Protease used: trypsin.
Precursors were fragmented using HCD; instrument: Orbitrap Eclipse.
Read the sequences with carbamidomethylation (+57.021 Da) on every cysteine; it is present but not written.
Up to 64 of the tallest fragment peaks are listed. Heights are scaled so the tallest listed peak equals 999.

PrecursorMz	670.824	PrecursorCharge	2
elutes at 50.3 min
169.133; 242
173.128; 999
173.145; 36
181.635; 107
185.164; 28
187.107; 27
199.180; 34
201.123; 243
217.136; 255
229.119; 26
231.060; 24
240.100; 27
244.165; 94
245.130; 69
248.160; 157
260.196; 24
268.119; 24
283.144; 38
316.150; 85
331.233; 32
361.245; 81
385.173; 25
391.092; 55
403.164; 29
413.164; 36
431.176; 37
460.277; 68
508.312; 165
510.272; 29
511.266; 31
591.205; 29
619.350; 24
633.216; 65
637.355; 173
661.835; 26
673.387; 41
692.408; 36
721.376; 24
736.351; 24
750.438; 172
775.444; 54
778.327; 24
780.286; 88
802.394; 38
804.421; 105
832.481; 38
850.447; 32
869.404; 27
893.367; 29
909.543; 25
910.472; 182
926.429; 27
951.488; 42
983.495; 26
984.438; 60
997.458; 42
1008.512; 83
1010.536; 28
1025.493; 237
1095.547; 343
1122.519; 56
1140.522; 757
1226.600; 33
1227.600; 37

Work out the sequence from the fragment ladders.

The neutral mass is 1339.633 Da for the 2+ precursor at m/z 670.824.

y ladder, read from the C-terminal end, beginning with water plus a proton (19.018):
y2 248.160: +229.142 = a gap consistent with K + T
y3 361.245: +113.085 = L/I
y4 508.312: +147.067 = F
y5 637.355: +129.043 = E
y6 750.438: +113.083 = L/I
y7 910.472: +160.034 = C(+57.02)
y8 1025.493: +115.021 = D
y9 1140.522: +115.029 = D
Interval from the last y ion to the full peptide (MH+): 200.12 = a gap consistent with L/I + S, or T + V

b series read N-terminus first; origin at a proton (1.007):
b2 201.123: +200.116 = a gap consistent with L/I + S, or T + V
b3 316.150: +115.027 = D
b4 431.176: +115.026 = D
b5 591.205: +160.029 = C(+57.02)

Partial sequence: [200.116]DDCLEFL[229.142]. Mass does not tell L from I, so L stands for either.

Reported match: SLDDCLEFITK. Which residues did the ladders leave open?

200.116 = SL (calculated 200.116)
229.142 = TK (calculated 229.143)
Peptide mass: 1339.633 Da (calculated).

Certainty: almost certain
Interpreted peaks:
a2	173.128
y9	1140.522
b2	201.123
y8	1025.493
y7	910.472
y5	637.355
y6	750.438
y4	508.312
y2	248.160
b3	316.150
y3	361.245
y9-H2O	1122.519
internal DDC	391.092
b4	431.176
b4-H2O	413.164
internal CLE	403.164
b5	591.205
internal LD	229.119
y5-H2O	619.350
internal DD	231.060